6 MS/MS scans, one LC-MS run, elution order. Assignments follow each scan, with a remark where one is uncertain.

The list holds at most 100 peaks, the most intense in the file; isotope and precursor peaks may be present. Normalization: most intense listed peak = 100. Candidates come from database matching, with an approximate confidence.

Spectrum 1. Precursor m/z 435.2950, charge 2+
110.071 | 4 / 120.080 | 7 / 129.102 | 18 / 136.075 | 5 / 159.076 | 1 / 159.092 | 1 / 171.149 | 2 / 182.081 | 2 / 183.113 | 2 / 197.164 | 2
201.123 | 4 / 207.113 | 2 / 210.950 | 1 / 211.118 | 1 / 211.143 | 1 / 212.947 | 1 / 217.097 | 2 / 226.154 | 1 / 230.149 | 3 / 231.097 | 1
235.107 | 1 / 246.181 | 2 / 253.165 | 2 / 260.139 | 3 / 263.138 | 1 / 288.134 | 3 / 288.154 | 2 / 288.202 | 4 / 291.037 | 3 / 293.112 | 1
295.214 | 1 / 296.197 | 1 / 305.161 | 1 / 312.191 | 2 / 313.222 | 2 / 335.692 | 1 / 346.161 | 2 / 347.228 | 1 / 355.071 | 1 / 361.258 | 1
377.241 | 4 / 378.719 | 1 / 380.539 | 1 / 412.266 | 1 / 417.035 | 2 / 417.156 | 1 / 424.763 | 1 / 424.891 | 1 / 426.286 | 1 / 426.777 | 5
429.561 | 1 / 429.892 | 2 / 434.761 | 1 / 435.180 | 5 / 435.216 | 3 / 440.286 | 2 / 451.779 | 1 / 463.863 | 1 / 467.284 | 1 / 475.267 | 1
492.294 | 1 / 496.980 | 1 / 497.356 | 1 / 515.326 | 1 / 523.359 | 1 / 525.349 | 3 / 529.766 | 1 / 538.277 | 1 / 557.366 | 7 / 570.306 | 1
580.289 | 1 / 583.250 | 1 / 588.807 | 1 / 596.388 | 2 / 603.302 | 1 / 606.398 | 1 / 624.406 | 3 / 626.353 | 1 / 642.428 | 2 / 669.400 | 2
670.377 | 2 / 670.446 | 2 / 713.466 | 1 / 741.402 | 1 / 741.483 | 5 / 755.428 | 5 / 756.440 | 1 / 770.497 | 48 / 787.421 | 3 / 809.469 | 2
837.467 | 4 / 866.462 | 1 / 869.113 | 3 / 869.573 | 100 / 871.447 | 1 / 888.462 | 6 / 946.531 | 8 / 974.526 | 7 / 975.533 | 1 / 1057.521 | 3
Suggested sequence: KALPLTKV
Chance of being right: 90%
Peak assignments: y5 (557.366), y7 (741.483), precursor-NH3++ (426.777), b6 (624.406), b3 (313.222), y2 (246.181), y6 (670.446), b2-NH3 (183.113), b6-H2O (606.398), b5 (523.359), b3-NH3 (296.197), y3 (347.228), b3-H2O (295.214), precursor-H2O++ (426.286)

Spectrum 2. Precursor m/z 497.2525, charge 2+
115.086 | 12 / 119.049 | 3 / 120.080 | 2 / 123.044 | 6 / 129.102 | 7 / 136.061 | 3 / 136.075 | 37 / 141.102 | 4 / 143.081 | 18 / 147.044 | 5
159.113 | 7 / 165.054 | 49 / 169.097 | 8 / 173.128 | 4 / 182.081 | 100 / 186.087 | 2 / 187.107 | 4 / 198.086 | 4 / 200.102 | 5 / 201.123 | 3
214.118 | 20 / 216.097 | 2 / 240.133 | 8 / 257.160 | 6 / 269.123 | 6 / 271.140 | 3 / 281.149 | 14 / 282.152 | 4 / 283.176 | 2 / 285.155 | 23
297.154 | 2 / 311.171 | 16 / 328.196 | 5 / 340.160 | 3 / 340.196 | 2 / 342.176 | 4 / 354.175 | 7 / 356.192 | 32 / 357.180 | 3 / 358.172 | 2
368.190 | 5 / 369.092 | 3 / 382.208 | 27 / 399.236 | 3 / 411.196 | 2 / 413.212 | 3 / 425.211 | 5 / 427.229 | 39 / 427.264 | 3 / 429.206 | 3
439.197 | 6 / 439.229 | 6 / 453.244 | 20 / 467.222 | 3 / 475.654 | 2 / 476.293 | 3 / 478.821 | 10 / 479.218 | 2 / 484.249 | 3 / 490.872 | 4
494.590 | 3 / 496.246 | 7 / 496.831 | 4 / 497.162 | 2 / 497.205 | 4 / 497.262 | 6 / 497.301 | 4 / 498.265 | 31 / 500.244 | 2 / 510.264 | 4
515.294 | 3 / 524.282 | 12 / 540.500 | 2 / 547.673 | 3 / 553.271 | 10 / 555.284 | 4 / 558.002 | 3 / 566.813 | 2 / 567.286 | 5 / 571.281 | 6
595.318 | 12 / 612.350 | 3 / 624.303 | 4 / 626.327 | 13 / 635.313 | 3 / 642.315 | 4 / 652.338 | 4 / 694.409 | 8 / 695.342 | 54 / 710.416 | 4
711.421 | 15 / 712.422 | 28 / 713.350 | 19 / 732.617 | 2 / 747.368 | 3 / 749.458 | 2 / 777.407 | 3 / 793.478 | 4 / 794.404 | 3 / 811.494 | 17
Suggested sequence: AAAAAAAQSVY
Chance of being right: 99%
Peak assignments: y1 (182.081), b9-H2O (695.342), b6 (427.229), immonium Y (136.075), b5 (356.192), b4 (285.155), b3 (214.118), b9 (713.350), b2 (143.081), y2 (281.149), b8 (626.327), a2 (115.086), SV-H2O internal (169.097), SV-CO internal (159.113), a4 (257.160), a5 (328.196), AQ internal (200.102), QS-H2O internal (198.086), AAAQ internal (342.176), SV internal (187.107), y2 isotope (282.152), a6 (399.236), AAQ internal (271.140), QS internal (216.097), AAQS internal (358.172), y4-NH3 (479.218)

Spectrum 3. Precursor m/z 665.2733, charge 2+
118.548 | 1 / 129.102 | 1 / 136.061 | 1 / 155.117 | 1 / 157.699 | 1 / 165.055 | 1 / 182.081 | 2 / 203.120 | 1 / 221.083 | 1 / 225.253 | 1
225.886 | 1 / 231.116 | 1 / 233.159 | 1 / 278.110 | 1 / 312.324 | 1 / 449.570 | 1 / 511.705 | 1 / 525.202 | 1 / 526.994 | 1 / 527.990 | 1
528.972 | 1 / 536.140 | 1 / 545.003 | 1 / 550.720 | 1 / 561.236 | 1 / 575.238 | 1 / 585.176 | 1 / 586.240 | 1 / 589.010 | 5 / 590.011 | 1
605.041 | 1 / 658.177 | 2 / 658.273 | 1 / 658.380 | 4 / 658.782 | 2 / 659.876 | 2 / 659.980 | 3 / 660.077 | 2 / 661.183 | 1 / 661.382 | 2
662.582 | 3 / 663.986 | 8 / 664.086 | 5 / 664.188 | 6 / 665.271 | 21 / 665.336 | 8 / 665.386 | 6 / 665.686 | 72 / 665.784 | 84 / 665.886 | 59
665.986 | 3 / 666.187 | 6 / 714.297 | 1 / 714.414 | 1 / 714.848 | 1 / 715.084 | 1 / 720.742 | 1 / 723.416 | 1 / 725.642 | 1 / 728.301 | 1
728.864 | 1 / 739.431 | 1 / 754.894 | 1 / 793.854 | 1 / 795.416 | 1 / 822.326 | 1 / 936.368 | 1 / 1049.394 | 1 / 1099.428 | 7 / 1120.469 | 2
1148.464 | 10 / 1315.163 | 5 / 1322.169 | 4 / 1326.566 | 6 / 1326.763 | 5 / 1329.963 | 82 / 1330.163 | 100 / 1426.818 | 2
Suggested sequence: VMYNSSDHDVY
Chance of being right: 60%
Competing matches: anything else [40%]
Peak assignments: precursor++ (665.271), b10 (1148.464), y9 (1099.428), y1 (182.081), a10 (1120.469), a2 (203.120), y8 (936.368), b2 (231.116), y7 (822.326), b9 (1049.394), b9++ (525.202)

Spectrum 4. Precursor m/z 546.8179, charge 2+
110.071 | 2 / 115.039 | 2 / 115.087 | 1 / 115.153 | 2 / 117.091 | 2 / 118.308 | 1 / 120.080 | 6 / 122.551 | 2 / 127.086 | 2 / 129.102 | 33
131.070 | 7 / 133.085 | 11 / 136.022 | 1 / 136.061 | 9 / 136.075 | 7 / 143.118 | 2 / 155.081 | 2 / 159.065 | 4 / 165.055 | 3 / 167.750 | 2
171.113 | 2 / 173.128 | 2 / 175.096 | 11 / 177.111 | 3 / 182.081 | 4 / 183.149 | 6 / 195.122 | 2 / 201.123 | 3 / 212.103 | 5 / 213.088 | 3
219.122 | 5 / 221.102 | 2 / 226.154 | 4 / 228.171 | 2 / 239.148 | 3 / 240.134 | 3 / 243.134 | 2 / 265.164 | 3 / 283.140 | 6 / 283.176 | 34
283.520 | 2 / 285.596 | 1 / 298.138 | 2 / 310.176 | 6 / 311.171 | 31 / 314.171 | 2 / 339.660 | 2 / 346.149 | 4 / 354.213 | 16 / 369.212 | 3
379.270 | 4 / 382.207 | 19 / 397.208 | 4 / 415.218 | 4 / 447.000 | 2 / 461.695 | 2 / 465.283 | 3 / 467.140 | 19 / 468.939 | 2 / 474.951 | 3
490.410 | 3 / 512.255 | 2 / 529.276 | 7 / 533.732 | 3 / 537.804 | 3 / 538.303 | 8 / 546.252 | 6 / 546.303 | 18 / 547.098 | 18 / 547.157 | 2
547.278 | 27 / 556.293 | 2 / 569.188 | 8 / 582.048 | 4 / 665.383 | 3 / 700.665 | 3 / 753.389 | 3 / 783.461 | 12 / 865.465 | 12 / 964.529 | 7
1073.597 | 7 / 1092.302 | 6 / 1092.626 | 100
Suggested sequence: KVAELLEKY
Chance of being right: 90%
Peak assignments: precursor (1092.626), y7 (865.465), b7 (783.461), precursor-NH3++ (538.303), y8 (964.529), immonium Y (136.075), y2 (310.176), y1 (182.081), y5 (665.383), b2 (228.171)

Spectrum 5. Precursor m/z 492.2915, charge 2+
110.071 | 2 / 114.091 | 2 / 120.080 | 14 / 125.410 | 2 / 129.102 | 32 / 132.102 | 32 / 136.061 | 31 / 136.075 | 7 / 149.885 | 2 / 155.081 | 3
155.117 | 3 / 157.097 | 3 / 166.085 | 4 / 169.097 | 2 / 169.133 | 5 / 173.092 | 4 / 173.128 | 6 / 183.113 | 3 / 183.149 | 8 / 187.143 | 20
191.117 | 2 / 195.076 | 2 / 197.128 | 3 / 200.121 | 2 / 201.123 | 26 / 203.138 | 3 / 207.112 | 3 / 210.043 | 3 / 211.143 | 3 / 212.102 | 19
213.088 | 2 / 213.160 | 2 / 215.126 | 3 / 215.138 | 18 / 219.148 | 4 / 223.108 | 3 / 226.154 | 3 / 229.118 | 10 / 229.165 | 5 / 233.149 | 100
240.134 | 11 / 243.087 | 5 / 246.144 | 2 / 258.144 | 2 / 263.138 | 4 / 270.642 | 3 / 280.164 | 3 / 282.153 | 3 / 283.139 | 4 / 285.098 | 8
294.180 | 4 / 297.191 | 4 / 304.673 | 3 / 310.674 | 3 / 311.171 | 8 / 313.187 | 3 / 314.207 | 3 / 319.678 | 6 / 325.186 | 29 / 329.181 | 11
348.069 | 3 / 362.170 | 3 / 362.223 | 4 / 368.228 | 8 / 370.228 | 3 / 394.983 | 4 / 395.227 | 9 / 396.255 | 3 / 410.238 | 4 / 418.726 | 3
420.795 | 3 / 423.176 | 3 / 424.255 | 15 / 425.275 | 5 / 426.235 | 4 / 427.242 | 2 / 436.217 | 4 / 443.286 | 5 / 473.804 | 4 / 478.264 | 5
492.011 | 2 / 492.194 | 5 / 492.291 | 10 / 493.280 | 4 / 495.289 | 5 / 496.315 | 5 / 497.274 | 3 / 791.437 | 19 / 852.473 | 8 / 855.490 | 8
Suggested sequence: KPSPSLELL
Chance of being right: 75%
Competing matches: VPGGVDLLTL [10%]
More than one sequence is compatible with the scan.
Peak assignments for the first candidate: y1 (132.102), b5-H2O++ (240.134), precursor++ (492.291), y8 (855.490), b8 (852.473), b4 (410.238), b3 (313.187), b2 (226.154), b5 (497.274), y1-H2O (114.091)

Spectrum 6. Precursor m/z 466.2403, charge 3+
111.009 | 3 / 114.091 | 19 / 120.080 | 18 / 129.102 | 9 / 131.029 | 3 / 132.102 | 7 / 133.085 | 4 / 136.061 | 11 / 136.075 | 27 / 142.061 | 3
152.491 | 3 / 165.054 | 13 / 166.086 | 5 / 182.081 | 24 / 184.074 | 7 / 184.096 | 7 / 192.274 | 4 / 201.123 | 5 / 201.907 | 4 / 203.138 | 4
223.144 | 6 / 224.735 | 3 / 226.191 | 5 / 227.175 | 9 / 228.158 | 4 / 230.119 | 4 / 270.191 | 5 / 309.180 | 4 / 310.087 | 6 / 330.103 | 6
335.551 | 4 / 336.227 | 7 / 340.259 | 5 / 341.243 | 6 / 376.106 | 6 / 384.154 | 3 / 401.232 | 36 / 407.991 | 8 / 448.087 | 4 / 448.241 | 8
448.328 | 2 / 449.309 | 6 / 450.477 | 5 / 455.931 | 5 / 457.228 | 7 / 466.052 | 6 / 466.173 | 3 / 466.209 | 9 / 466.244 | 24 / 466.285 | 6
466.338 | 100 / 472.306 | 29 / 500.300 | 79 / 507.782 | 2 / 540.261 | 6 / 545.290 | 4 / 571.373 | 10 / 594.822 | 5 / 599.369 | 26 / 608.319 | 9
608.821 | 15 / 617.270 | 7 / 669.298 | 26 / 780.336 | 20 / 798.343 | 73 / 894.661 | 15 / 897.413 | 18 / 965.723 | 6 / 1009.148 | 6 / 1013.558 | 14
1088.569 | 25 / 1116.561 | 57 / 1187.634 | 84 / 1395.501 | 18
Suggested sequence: RLMVVEERCVY
Chance of being right: 99%
Peak assignments: b4 (500.300), y6 (798.343), b9 (1116.561), b3 (401.232), a4 (472.306), immonium Y (136.075), y5 (669.298), b5 (599.369), a9 (1088.569), y1 (182.081), y6-H2O (780.336), y7 (897.413), b8 (1013.558), a5 (571.373), b10++ (608.319), VVEE internal (457.228), y4 (540.261), b2 (270.191), y3 (384.154)

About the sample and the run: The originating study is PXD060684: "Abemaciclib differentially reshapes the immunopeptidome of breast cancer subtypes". This one is from Homo sapiens. The study examines how the CDK4/6 inhibitor abemaciclib remodels the MHC class I immunopeptidome of breast cancer cells. This dataset covers HR+ CAMA-1 cells treated with abemaciclib or DMSO vehicle, with MHC-I associated peptides analysed by label-free LC-MS/MS. MHC-I associated peptides dried, solubilized in 5% ACN/4% formic acid, separated on 25 cm Aurora C18 column with 106-min gradient on Vanquish Neo UHPLC; Orbitrap Ascend, DDA with HCD 27%. Recorded for this sample: strain: CAMA-1; material: cell line; health: breast adenocarcinoma (HR+); treatment: vehicle (DMSO). Enzyme field: none; sample not digested. Acquisition instrument: LTQ FT.